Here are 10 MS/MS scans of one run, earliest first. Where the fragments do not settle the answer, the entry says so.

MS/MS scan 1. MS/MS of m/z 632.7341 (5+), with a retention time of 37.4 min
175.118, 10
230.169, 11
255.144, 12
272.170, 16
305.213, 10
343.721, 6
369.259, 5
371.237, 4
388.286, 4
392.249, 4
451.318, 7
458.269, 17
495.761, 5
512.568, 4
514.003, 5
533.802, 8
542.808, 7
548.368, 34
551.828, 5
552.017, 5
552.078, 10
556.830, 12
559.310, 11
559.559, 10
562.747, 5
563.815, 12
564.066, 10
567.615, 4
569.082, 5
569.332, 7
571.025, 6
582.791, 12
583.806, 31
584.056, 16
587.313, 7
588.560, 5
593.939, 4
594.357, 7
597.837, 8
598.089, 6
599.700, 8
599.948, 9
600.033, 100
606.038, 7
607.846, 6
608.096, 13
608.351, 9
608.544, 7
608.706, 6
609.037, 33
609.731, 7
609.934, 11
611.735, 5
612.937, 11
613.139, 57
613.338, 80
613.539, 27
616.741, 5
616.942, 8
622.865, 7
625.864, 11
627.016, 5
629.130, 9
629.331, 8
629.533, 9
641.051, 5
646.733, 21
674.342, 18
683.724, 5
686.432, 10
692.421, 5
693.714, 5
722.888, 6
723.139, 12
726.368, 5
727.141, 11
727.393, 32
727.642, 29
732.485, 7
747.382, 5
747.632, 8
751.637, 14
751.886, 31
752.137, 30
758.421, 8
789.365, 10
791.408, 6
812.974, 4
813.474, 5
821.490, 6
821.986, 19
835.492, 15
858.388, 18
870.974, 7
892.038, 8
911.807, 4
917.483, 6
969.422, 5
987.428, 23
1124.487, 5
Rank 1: (tmtpro)-K(tmtpro)K(tmtpro)EIQNGNLHES(ph)DSESVPR 99%
Calculated mass: 3158.6543 Da
Interpreted peaks:
- 175.12: y(1)
- 255.14: y(2)-NH3
- 272.17: y(2)
- 305.21: cleaved tag
- 369.26: b(1)(2+)
- 371.24: y(3)
- 458.27: y(4)
- 514.00: b(5)(3+)
- 552.02: b(6)(3+)
- 562.75: y(10)-H3PO4(2+)
- 571.03: b(7)(3+)
- 587.31: y(5)
- 609.04: b(8)(3+)
- 611.74: y(10)(2+)
- 613.14: precursor-H3PO4(5+)
- 613.34: precursor-H3PO4(5+) isotope
- 613.54: precursor-H3PO4(5+) 2nd isotope
- 629.13: precursor-H2O(5+)
- 629.33: precursor-NH3(5+)
- 629.53: precursor-NH3(5+) isotope
- 646.73: b(9)(3+)
- 674.34: y(6)
- 692.42: b(10)(3+)
- 789.37: y(7)
- 858.39: y(8)-H3PO4
- 987.43: y(9)-H3PO4
- 1124.49: y(10)-H3PO4

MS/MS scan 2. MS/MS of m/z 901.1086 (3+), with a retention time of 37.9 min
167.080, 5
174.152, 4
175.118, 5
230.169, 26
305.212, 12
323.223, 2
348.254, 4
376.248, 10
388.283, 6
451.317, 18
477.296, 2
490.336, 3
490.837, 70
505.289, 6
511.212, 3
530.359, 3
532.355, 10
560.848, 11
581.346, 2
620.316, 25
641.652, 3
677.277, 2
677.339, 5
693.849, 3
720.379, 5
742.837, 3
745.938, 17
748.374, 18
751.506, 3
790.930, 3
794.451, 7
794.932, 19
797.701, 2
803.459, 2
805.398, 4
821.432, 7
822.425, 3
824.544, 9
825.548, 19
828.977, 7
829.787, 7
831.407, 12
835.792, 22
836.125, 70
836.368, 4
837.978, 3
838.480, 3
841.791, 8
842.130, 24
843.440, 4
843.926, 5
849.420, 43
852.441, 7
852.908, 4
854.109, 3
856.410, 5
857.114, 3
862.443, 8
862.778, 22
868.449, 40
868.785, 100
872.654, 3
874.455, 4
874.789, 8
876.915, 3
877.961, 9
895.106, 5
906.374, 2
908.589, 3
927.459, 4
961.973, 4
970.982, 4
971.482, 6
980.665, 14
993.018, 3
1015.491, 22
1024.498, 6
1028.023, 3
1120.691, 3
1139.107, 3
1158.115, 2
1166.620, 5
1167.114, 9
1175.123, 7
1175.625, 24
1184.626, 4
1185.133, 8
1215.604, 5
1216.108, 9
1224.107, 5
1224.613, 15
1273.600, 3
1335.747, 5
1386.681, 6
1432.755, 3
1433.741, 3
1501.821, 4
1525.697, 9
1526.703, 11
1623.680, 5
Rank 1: (tmtpro)-AEDGATPS(ph)PSNET(ph)PK(tmtpro)K(tmtpro) 98%
Calculated mass: 2700.3230 Da
Interpreted peaks:
- 305.21: cleaved tag
- 348.25: a(1)
- 376.25: b(1)
- 451.32: y(1)
- 477.30: a(2)
- 490.84: y(3)(2+)
- 505.29: b(2)
- 532.36: y(4)-H3PO4(2+)
- 581.35: y(4)(2+)
- 620.32: b(3)
- 677.34: b(4)
- 720.38: a(5)
- 745.94: y(8)-H3PO4(2+)
- 748.37: b(5)
- 794.93: y(8)(2+)
- 831.41: b(6)-H2O
- 849.42: b(6)
- 868.45: precursor-H3PO4(3+)
- 868.79: precursor-H3PO4(3+) isotope
- 877.96: y(10)-H3PO4(2+)
- 895.11: precursor-H2O(3+)
- 980.67: y(3)
- 1015.49: b(8)-H3PO4
- 1623.68: b(13)-H3PO4

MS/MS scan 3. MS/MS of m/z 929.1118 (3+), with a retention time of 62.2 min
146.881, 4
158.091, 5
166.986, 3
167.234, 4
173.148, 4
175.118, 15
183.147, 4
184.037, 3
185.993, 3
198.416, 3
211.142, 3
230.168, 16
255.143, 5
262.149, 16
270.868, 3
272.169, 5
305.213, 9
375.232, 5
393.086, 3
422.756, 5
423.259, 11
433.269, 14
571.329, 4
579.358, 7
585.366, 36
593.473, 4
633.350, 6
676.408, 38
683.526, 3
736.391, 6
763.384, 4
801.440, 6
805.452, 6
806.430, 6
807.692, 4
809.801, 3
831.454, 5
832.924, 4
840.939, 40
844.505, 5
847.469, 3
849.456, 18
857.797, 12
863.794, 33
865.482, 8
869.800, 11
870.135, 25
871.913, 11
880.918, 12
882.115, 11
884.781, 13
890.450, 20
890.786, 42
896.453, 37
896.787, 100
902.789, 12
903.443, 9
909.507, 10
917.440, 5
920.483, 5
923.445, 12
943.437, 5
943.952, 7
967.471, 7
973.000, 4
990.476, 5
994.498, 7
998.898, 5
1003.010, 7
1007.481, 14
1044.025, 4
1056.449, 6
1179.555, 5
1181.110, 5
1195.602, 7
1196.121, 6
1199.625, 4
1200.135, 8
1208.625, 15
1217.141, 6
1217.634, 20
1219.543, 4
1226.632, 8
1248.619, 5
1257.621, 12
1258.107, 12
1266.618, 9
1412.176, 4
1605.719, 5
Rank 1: (tmtpro)-QAEMGTQEK(tmtpro)S(ph)PGTS(ph)PLLSR 95%; else (tmtpro)-QAEMGTQEK(tmtpro)S(ph)PGT(ph)SPLLSR 5%
Calculated mass: 2784.3416 Da
Interpreted peaks, assuming the first:
- 158.09: y(1)-NH3
- 175.12: y(1)
- 262.15: y(2)
- 305.21: cleaved tag
- 375.23: y(3)
- 433.27: b(1)
- 585.37: y(5)
- 633.35: b(3)
- 806.43: b(9)(2+)
- 840.94: b(10)-H3PO4(2+)
- 880.92: b(10)-H2O(2+)
- 896.45: precursor-H3PO4(3+)
- 896.79: precursor-H3PO4(3+) isotope
- 909.51: y(9)-H3PO4
- 923.45: precursor-NH3(3+)
- 1007.48: y(9)
- 1179.56: b(8)

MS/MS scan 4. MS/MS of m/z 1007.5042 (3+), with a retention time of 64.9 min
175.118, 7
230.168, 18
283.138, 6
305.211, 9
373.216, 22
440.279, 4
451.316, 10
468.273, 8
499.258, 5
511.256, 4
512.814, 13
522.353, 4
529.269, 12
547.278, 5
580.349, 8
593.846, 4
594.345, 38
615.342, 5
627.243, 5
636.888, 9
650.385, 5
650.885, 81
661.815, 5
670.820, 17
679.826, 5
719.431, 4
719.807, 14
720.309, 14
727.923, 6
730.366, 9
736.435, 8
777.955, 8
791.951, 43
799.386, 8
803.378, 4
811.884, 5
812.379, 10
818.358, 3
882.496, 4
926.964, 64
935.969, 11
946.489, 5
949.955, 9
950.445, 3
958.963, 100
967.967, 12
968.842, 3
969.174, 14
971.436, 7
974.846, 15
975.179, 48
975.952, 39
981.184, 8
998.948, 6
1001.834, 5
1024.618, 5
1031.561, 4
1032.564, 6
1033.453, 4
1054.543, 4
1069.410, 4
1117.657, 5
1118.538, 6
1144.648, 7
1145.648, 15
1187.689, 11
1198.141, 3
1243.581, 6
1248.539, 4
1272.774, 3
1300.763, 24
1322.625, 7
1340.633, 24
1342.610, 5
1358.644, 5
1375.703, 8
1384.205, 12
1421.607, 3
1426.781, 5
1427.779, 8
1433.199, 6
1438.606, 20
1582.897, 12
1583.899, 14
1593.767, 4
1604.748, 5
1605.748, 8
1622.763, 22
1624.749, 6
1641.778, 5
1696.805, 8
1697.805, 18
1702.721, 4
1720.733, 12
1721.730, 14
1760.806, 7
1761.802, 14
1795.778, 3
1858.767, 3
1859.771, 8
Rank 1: (tmtpro)-TGK(tmtpro)EYIPGQPPLSQSSDSS(ph)PTR 75%; else (tmtpro)-TGK(tmtpro)EYIPGQPPLSQSSDS(ph)SPTR 15%
Interpreted peaks, assuming the first:
- 175.12: y(1)
- 283.14: internal-PGQ
- 305.21: cleaved tag
- 373.22: y(3)
- 512.81: b(4)(2+)
- 529.27: y(5)-H3PO4
- 594.35: b(5)(2+)
- 627.24: y(5)
- 650.89: b(6)(2+)
- 670.82: y(13)-H3PO4(2+)
- 719.81: y(13)(2+)
- 720.31: y(13)(2+) isotope
- 727.92: b(8)(2+)
- 791.95: b(9)(2+)
- 811.88: y(16)-H3PO4(2+)
- 818.36: y(8)-H3PO4
- 949.96: y(18)-H3PO4(2+)
- 974.85: precursor-H3PO4(3+)
- 975.18: precursor-H3PO4(3+) isotope
- 998.95: y(18)(2+)
- 1001.83: precursor-NH3(3+)
- 1024.62: b(4)
- 1033.45: y(10)-H3PO4
- 1187.69: b(5)
- 1243.58: y(12)-H3PO4
- 1272.77: a(6)
- 1300.76: b(6)
- 1340.63: y(13)-H3PO4
- 1438.61: y(13)
- 1582.90: b(9)
- 1583.90: b(9) isotope
- 1622.76: y(16)-H3PO4
- 1702.72: y(16)-H2O
- 1720.73: y(16)
- 1721.73: y(16) isotope

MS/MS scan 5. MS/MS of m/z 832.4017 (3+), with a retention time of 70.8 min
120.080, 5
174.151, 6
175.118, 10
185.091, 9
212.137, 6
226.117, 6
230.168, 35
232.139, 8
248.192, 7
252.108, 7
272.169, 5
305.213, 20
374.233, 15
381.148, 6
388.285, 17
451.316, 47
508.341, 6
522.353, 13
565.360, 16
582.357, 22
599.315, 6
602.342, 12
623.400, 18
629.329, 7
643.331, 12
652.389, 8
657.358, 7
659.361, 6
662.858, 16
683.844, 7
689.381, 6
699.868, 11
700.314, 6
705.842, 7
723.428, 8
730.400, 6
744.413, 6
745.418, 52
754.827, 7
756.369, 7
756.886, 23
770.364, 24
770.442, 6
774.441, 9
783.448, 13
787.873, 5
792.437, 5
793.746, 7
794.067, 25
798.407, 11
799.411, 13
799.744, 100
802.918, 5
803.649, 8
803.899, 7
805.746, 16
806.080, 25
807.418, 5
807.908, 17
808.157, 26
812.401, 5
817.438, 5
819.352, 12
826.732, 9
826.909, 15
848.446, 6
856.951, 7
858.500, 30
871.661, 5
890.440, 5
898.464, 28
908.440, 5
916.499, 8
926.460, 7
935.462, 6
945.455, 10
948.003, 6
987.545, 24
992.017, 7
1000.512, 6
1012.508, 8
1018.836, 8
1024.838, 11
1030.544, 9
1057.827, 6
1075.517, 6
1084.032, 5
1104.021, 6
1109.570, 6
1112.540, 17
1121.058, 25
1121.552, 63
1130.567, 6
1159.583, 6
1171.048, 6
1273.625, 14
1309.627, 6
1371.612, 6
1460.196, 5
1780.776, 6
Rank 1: (tmtpro)-S(ph)LDGASVNENHEIYMK(tmtpro) 99%
Calculated mass: 2494.2060 Da
Interpreted peaks:
- 305.21: cleaved tag
- 381.15: internal-ENH
- 451.32: y(1)
- 582.36: y(2)
- 602.34: b(3)-H3PO4
- 659.36: b(4)-H3PO4
- 700.31: b(3)
- 705.84: b(11)-H3PO4(2+)
- 730.40: b(5)-H3PO4
- 745.42: y(3)
- 754.83: b(11)(2+)
- 770.36: b(12)-H3PO4(2+)
- 799.74: precursor-H3PO4(3+)
- 817.44: b(6)-H3PO4
- 819.35: b(12)(2+)
- 826.73: precursor-NH3(3+)
- 826.91: b(13)-H3PO4(2+)
- 858.50: y(4)
- 908.44: b(14)-H3PO4(2+)
- 916.50: b(7)-H3PO4
- 987.55: y(5)
- 1012.51: y(15)(2+)
- 1030.54: b(8)-H3PO4
- 1159.58: b(9)-H3PO4
- 1273.63: b(10)-H3PO4
- 1371.61: b(10)

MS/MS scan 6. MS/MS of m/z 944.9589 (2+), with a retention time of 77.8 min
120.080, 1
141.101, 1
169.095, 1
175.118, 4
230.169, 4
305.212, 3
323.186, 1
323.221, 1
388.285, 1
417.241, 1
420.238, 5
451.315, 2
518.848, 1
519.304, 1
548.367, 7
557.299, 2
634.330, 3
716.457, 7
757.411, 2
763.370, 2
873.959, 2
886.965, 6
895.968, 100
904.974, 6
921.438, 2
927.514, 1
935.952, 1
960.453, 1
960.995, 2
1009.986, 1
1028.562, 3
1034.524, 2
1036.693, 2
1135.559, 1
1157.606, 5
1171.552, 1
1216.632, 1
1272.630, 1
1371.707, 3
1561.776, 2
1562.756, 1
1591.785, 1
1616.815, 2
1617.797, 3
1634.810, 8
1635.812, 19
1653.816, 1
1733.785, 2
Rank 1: (tmtpro)-DVDETGITVAS(ph)LER 95%
Calculated mass: 1887.9151 Da
Interpreted peaks:
- 175.12: y(1)
- 305.21: cleaved tag
- 417.24: y(3)
- 420.24: b(1)
- 519.30: b(2)
- 557.30: y(5)-H3PO4
- 634.33: b(3)
- 757.41: y(7)-H3PO4
- 763.37: b(4)
- 895.97: precursor-H3PO4(2+)
- 921.44: b(6)
- 927.51: y(9)-H3PO4
- 935.95: precursor-H2O(2+)
- 1028.56: y(10)-H3PO4
- 1034.52: b(7)
- 1135.56: b(8)
- 1157.61: y(11)-H3PO4
- 1216.63: b(9)-H2O
- 1272.63: y(12)-H3PO4
- 1371.71: y(13)-H3PO4
- 1616.82: b(13)-H3PO4

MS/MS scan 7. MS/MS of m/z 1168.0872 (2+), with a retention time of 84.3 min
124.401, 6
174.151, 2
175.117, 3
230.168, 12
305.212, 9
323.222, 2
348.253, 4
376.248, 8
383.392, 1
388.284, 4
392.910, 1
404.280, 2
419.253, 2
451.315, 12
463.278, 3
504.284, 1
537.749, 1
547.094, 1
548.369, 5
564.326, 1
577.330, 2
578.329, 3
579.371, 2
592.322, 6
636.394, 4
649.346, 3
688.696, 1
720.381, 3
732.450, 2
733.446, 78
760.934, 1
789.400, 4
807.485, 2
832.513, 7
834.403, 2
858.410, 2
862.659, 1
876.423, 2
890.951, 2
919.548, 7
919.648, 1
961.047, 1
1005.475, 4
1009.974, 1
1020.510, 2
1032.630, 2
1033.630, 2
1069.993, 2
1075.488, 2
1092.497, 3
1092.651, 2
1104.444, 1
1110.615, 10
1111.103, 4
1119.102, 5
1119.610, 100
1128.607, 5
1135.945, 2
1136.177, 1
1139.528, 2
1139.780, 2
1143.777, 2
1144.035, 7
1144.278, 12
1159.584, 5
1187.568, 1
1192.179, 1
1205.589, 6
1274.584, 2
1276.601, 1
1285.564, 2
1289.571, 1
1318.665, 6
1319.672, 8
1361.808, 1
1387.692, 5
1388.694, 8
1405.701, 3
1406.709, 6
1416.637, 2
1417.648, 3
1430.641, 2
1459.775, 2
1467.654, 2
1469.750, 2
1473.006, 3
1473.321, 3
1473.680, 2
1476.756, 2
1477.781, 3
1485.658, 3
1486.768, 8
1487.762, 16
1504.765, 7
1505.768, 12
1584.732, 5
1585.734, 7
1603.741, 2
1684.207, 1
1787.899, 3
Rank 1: (tmtpro)-ASEGAS(ph)SESLLSVPGQK(tmtpro) 70%; else (tmtpro)-ASEGASS(ph)ESLLSVPGQK(tmtpro) 20%; else (tmtpro)-ASEGASSES(ph)LLSVPGQK(tmtpro) 10%
Interpreted peaks, assuming the first:
- 305.21: cleaved tag
- 348.25: a(1)
- 376.25: b(1)
- 451.32: y(1)
- 463.28: b(2)
- 564.33: a(3)
- 579.37: y(2)
- 592.32: b(3)
- 636.39: y(3)
- 649.35: b(4)
- 720.38: b(5)
- 733.45: y(4)
- 789.40: b(6)-H3PO4
- 832.51: y(5)
- 876.42: b(7)-H3PO4
- 919.55: y(6)
- 1005.48: b(8)-H3PO4
- 1032.63: y(7)
- 1033.63: y(7) isotope
- 1092.50: b(9)-H3PO4
- 1119.10: precursor-H3PO4(2+)
- 1159.58: precursor-NH3(2+)
- 1205.59: b(10)-H3PO4
- 1285.56: b(10)-H2O
- 1318.67: b(11)-H3PO4
- 1319.67: b(11)-H3PO4 isotope
- 1405.70: b(12)-H3PO4
- 1416.64: b(11)
- 1417.65: b(11) isotope
- 1485.66: b(12)-H2O
- 1504.77: b(13)-H3PO4
- 1584.73: b(13)-H2O
- 1585.73: b(13)-H2O isotope

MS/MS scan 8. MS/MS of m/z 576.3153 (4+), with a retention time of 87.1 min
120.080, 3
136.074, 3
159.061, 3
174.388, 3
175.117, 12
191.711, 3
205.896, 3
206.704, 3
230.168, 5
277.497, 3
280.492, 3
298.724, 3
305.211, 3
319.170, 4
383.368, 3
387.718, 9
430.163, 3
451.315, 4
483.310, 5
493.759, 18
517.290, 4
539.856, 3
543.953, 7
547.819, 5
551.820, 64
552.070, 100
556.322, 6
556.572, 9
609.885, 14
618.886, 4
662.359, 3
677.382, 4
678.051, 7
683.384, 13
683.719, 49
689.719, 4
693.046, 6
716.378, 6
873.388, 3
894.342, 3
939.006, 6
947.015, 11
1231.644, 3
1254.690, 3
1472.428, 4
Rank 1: (tmtpro)-K(tmtpro)EVLAS(ph)PDRLWGSR 90%
Calculated mass: 2301.2492 Da
Interpreted peaks:
- 175.12: y(1)
- 305.21: cleaved tag
- 319.17: y(3)
- 387.72: y(6)(2+)
- 483.31: b(3)(2+)
- 493.76: y(8)(2+)
- 539.86: b(4)(2+)
- 551.82: precursor-H3PO4(4+)
- 552.07: precursor-H3PO4(4+) isotope
- 609.89: b(6)-H3PO4(2+)

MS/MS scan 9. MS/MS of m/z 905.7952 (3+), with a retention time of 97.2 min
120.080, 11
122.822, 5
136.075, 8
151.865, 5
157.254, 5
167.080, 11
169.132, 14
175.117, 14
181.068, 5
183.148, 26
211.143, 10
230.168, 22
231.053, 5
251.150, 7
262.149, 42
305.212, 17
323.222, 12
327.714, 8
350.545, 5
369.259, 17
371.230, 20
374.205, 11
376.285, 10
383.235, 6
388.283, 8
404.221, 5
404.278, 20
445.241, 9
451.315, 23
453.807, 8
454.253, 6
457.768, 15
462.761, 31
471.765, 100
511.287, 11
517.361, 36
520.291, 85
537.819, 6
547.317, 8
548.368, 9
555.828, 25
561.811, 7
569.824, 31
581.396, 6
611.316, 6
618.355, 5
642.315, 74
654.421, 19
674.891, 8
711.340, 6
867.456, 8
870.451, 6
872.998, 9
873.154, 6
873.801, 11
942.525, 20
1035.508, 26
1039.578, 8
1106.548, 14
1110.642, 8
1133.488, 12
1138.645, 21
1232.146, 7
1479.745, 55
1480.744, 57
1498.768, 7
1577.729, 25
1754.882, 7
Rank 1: (tmtpro)-VLHSSNPVPLYAPNLS(ph)PPADSR 99%
Calculated mass: 2714.3754 Da
Interpreted peaks:
- 136.08: imm Y
- 175.12: y(1)
- 183.15: internal-PL-CO
- 211.14: internal-PL
- 251.15: internal-LH
- 262.15: y(2)
- 305.21: cleaved tag
- 327.71: b(3)(2+)
- 371.23: b(4)(2+)
- 374.21: internal-PLY
- 376.29: a(1)
- 404.28: b(1)
- 445.24: internal-PLYA
- 462.76: b(6)-H2O(2+)
- 471.77: b(6)(2+)
- 511.29: b(7)-H2O(2+)
- 517.36: b(2)
- 520.29: b(7)(2+)
- 569.82: b(8)(2+)
- 618.36: b(9)(2+)
- 642.32: y(6)
- 654.42: b(3)
- 674.89: b(10)(2+)
- 711.34: y(7)-H3PO4
- 942.53: b(6)
- 1035.51: y(10)-H3PO4
- 1039.58: b(7)
- 1106.55: y(11)-H3PO4
- 1110.64: a(8)
- 1133.49: y(10)
- 1138.65: b(8)
- 1479.75: y(14)-H3PO4
- 1480.74: y(14)-H3PO4 isotope
- 1577.73: y(14)

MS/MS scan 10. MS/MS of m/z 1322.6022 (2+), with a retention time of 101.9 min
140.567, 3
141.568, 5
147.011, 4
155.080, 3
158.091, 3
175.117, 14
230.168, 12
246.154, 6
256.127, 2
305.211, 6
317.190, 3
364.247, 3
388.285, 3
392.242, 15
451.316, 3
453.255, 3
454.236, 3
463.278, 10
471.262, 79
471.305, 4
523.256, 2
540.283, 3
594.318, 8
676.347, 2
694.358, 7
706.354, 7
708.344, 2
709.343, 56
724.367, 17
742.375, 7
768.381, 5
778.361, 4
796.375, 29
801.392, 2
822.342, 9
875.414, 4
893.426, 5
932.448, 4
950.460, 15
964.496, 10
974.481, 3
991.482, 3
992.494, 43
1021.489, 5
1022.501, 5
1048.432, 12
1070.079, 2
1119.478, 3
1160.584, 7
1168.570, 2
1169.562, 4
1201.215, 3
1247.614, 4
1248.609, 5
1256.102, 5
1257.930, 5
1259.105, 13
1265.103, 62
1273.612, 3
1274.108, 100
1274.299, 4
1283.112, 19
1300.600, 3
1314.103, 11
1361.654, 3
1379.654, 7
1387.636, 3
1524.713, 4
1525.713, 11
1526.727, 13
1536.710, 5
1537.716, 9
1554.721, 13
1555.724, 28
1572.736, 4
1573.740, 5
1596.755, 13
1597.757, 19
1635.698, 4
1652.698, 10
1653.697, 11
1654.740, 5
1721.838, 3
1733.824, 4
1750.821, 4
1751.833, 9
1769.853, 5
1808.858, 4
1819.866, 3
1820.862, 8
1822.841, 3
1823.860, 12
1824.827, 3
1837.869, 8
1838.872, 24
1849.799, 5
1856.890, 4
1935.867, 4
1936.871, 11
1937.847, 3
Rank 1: (tmtpro)-SAMDSPVPASMFAPEPSS(ph)PGAAR 98%
Calculated mass: 2643.2035 Da
Interpreted peaks:
- 155.08: internal-PG
- 158.09: y(1)-NH3
- 175.12: y(1)
- 246.15: y(2)
- 256.13: internal-PAS
- 305.21: cleaved tag
- 317.19: y(3)
- 364.25: a(1)
- 392.24: b(1)
- 454.24: y(5)-NH3
- 463.28: b(2)
- 471.26: y(5)
- 540.28: y(6)-H3PO4
- 594.32: b(3)
- 709.34: b(4)
- 724.37: y(8)-H3PO4
- 768.38: a(5)
- 778.36: b(5)-H2O
- 796.38: b(5)
- 822.34: y(8)
- 875.41: b(6)-H2O
- 893.43: b(6)
- 950.46: y(10)-H3PO4
- 964.50: a(7)
- 974.48: b(7)-H2O
- 992.49: b(7)
- 1021.49: y(11)-H3PO4
- 1022.50: y(11)-H3PO4 isotope
- 1048.43: y(10)
- 1119.48: y(11)
- 1160.58: b(9)
- 1168.57: y(12)-H3PO4
- 1247.61: b(10)
- 1248.61: b(10) isotope
- 1273.61: precursor-H3PO4(2+)
- 1525.71: b(12)
- 1526.73: b(12) isotope
- 1554.72: y(16)-H3PO4
- 1596.76: b(13)
- 1597.76: b(13) isotope
- 1652.70: y(16)
- 1653.70: y(16) isotope
- 1822.84: b(15)
- 1837.87: y(19)-H3PO4

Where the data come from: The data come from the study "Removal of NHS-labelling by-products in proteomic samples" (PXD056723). Species in the dataset: Homo sapiens and Bos taurus. Tryptic digests labelled with TMTpro, quenched/treated with Tris, hydroxylamine or methylamine (or methanol, ammonium hydroxide for protein mix, 3 h); channels pooled and phosphopeptides enriched with magnetic Zr IMAC beads; LC-MS/MS on Orbitrap Ascend. Sample details: strain: Expi293; material: cell line tryptic peptides; treatment: pooled quench conditions; extract: phosphopeptide enriched (Zr IMAC); pooled channels: Tris, hydroxylamine, methylamine quench. The peptides result from digestion with trypsin. The instrument was Orbitrap Ascend, and the fragmentation method was HCD.